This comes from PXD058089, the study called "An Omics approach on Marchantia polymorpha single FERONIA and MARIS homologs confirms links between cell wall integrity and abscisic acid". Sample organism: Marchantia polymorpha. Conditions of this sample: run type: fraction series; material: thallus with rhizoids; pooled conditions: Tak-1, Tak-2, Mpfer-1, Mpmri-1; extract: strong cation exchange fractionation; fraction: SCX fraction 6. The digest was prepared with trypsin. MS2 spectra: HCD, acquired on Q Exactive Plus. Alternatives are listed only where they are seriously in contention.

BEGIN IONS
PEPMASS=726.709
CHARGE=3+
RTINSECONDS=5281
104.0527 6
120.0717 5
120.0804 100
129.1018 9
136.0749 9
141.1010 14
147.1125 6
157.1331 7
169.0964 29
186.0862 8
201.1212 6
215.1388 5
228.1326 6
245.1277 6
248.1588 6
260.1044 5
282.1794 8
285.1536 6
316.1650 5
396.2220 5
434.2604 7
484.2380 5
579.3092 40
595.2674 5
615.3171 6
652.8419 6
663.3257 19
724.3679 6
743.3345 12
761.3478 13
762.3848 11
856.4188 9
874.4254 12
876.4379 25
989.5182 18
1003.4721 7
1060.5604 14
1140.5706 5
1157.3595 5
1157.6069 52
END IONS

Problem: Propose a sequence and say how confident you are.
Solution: MQETGTLLFPAINVNDSVTK
Estimated confidence: 99%

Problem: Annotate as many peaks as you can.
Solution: {"y_1 +K": 147.1125, "y_2 +T": 248.1588, "y_4 +SV": 434.2604, "y_6 +ND": 663.3257, "y_7 +V": 762.3848, "y_8 +N": 876.4379, "y_9 +I": 989.5182, "y_10 +A": 1060.5604, "y_11 +P": 1157.6069, "y_11²⁺": 579.3092, "y_12²⁺ +F": 652.8419, "b_2 +MQ": 260.1044, "b_7": 761.3478, "b_8 +L": 874.4254, "y_1-H2O": 129.1018, "y_11-NH3": 1140.5706, "b_7-H2O": 743.3345, "b_8-H2O": 856.4188, "b_9-H2O": 1003.4721, "int. PA-CO": 141.1010, "int. PA": 169.0964, "int. VT": 201.1212, "int. TL": 215.1388, "int. IN": 228.1326, "int. FP": 245.1277, "int. PAI": 282.1794, "int. FPA": 316.1650, "int. PAIN": 396.2220, "Imm-M": 104.0527, "Imm-F": 120.0804}

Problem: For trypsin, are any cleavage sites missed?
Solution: None.

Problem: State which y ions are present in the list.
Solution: y1, y2, y4, y6, y7, y8, y9, y10, y11 and y12.

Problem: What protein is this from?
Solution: Adenosylhomocysteinase (AXG93_4360s1170, A0A176W2L4), residues 331 to 350.

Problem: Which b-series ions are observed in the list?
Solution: b2, b7 and b8.